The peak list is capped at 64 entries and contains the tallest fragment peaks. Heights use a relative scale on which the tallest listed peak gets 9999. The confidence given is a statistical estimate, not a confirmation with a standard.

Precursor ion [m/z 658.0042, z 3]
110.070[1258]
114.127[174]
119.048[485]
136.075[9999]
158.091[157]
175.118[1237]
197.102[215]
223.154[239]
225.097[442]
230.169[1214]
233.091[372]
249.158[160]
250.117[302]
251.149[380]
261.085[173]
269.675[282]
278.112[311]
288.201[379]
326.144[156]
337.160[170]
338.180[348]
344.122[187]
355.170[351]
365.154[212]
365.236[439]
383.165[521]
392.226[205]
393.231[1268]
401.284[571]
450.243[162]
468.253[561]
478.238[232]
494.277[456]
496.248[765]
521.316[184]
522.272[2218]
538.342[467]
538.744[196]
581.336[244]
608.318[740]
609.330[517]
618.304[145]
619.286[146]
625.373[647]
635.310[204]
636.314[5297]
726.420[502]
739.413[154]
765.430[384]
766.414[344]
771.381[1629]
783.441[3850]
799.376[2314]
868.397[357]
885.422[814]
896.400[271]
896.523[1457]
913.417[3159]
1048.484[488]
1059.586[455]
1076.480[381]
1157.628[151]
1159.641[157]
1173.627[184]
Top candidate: (+229.16)-YENYNYLGTSHLLR (prob. 0.99)
Mods: a TMT 6/10/11-plex tag on the N-terminus; Chemical formula: C87[13C]4H135N22[15N]O26; Error: -7.4 ppm; Intensity explained: 89%; Backbone bonds with an ion: 13 of 13; Order not fixed by the main ion series: none
Ion assignments: 110.070 [immonium H]; 136.075 [immonium Y]; 158.091 [y1-NH3]; 175.118 [y1]; 197.102 [int. SH-CO]; 223.154 [int. HL-CO]; 225.097 [int. SH]; 230.169 [intact tag]; 250.117 [int. NY-CO]; 251.149 [int. HL]; 269.675 [y4++]; 278.112 [int. NY]; 288.201 [y2]; 326.144 [int. TSH]; 338.180 [int. SHL]; 365.236 [a1]; 383.165 [int. GTSH]; 392.226 [y7++]; 393.231 [b1]; 401.284 [y3]; 494.277 [a2]; 521.316 [y4-NH3]; 522.272 [b2]; 538.342 [y4]; 608.318 [a3]; 618.304 [b3-H2O]; 619.286 [b3-NH3]; 625.373 [y5]; 636.314 [b3]; 726.420 [y6]; 765.430 [y7-H2O]; 766.414 [y7-NH3]; 771.381 [a4]; 783.441 [y7]; 799.376 [b4]; 885.422 [a5]; 896.400 [b5-NH3]; 896.523 [y8]; 913.417 [b5]; 1048.484 [a6]; 1059.586 [y9]; 1076.480 [b6]; 1173.627 [y10]

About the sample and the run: Protein digestion was performed with trypsin. Fragmentation method: HCD.